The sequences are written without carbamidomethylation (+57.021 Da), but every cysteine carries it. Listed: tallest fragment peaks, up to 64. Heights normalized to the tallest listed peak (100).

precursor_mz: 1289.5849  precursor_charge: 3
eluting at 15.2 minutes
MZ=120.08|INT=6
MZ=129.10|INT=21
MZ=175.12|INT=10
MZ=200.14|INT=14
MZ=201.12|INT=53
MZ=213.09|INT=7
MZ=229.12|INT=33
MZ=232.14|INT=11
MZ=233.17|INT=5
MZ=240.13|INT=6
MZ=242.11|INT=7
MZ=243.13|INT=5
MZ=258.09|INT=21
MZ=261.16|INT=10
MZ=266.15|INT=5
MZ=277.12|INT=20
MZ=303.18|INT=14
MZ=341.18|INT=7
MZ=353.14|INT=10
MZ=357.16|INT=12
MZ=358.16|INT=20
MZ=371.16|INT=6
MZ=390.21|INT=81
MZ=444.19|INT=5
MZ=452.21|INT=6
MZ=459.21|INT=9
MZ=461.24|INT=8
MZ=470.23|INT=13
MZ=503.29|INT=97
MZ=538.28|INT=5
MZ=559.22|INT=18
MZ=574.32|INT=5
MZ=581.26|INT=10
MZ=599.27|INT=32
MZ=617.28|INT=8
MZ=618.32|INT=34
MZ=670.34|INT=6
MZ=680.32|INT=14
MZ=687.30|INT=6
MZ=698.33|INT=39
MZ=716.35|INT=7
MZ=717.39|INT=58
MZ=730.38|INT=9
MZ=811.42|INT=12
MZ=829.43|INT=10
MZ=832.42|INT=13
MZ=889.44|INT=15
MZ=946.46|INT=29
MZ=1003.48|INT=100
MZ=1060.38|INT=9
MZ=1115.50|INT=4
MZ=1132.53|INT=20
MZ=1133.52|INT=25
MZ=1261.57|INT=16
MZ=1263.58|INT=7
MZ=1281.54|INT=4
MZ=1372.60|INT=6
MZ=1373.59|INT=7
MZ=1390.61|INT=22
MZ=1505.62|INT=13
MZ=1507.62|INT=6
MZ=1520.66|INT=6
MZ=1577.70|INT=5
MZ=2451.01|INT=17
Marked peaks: 175.12 = y1+ +R; 232.14 = y2+ +G; 303.18 = y3+ +A; 390.21 = y4+ +S; 503.29 = y5+ +I; 618.32 = y6+ +D; 717.39 = y7+ +V; 832.42 = y8+ +D; 889.44 = y9+ +G; 946.46 = y10+ +G; 1003.48 = y11+ +G; 1132.53 = y12+ +E; 1261.57 = y13+ +E; 1390.61 = y14+ +E; 1505.62 = y15+ +D; 229.12 = b2+ +DL; 358.16 = b3+ +E; 459.21 = b4+ +T; 617.28 = b6+ +GT; 716.35 = b7+ +V; 829.43 = b8+ +L; 1115.50 = y12-NH3+; 1372.60 = y14-H2O+; 1373.59 = y14-NH3+; 687.30 = y14-NH3++; 599.27 = b6-H2O+; 698.33 = b7-H2O+; 811.42 = b8-H2O+; 201.12 = a2+; 200.14 = internal-AK; 233.17 = internal-LF-CO; 243.13 = internal-LE; 258.09 = internal-PC; 261.16 = internal-LF; 277.12 = internal-FE; 357.16 = internal-PCV; 444.19 = internal-PCVS; 461.24 = internal-FEIA; 559.22 = internal-PCVSD; 120.08 = immonium F
Ranked matches: {"DLETGTVLFEIAKPCVSDQEEDEEEGGGDVDISAGR": "very strong, 99%"}
PTMs: only the fixed ones
Molecular formula: C160H252N42O67S
Calculated monoisotopic mass: 3865.7324 Da
Mass error: +0.1 ppm
Matched intensity: 81%
Cleavages seen: 21 of 35
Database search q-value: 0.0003
Precursor neutral mass: 3865.733 Da
Stretches of unproven order: D1-L2, G5-T6, F9-E21

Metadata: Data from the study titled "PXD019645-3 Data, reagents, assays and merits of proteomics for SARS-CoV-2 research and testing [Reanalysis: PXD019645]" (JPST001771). Experimental condition: material: cells. The digest was prepared with trypsin. Acquired on Orbitrap Fusion Lumos.